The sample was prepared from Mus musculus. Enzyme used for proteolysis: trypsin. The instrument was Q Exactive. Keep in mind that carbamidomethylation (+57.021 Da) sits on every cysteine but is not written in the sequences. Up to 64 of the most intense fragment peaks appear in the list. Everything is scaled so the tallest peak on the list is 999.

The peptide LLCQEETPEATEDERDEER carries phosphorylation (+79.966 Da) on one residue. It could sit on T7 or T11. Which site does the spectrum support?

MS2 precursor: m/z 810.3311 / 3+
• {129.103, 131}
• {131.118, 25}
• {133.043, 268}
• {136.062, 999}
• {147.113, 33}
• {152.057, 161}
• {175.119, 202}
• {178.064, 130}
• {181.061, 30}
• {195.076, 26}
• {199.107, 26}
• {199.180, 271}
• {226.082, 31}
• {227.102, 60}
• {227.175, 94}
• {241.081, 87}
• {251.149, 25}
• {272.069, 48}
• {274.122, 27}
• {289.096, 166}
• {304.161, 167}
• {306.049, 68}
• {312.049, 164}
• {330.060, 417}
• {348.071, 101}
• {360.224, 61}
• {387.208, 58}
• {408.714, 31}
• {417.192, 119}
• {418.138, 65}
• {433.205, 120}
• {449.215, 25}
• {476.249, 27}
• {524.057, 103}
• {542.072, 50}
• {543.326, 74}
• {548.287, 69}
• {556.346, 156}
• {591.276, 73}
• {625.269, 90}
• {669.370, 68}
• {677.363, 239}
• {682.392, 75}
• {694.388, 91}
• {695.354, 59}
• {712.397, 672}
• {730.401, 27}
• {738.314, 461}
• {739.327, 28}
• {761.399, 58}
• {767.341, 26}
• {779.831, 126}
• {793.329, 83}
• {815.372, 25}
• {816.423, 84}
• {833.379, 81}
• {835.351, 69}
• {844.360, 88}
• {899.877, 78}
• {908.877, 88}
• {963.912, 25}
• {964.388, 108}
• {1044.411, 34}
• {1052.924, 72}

For y10^2 at 625.269 and y12^2 at 738.314, T7 gives a match and placement on T11 gives none. The modification sits at T7, so the peptide is LLCQEET[+79.9663]PEATEDERDEER.

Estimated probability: 0.99
Fragment ions: C(cam) immonium (133.043), y1 (175.119), a2 (199.180), b2 (227.175), y2 (304.161), b3 (387.208), y6^2 (417.192), CQE internal (418.138), y3 (433.205), y10^2 (625.269), y12^2 (738.314), y13-98^2 (779.831), y6-18 (815.372), y6 (833.379), y14-98^2 (844.360), y15-98^2 (908.877), y17-98^2 (1052.924)